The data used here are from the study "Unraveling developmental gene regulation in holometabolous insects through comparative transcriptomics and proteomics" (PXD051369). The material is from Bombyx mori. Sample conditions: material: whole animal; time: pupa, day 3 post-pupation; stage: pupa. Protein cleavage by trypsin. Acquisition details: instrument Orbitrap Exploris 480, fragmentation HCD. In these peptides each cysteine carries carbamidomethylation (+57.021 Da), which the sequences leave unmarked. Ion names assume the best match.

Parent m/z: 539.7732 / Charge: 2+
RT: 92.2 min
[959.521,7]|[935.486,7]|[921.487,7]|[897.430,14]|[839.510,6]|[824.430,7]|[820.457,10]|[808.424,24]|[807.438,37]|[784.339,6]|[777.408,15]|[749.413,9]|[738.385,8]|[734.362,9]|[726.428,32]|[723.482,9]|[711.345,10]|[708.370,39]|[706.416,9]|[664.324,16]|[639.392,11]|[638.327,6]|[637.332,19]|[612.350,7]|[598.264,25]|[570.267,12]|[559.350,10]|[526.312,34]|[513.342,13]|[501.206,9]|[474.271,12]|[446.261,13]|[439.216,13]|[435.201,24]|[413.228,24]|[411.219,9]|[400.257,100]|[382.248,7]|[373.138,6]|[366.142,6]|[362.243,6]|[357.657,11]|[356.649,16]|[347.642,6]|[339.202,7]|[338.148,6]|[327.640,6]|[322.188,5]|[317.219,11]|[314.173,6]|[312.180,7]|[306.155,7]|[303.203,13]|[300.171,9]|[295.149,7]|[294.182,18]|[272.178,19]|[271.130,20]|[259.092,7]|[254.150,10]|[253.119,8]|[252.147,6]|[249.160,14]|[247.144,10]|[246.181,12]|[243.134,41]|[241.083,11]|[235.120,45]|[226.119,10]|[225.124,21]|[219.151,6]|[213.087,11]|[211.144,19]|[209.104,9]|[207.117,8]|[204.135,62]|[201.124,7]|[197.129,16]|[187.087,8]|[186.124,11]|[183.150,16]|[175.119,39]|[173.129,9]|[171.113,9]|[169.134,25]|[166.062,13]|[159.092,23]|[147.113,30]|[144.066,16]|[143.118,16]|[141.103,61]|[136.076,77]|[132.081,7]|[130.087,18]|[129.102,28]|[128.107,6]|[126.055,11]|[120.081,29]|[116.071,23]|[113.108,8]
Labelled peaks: 147.113 is y1 +K; 246.181 is y2 +V; 317.219 is y3 +A; 446.261 is y4 +E; 559.350 is y5 +L; 706.416 is y6 +F; 820.457 is y7 +N; 935.486 is y8 +D; 144.066 is b1 +(+42.01)-T; 259.092 is b2 +D; 373.138 is b3 +N; 129.102 is y1-H2O; 130.087 is y1-NH3; 241.083 is b2-H2O; 116.071 is a1; 120.081 is immonium F
Possible identities: {"(+42.01)-TDNFLEAVK": "low, 40%"}
Precursor neutral mass: 1077.532 Da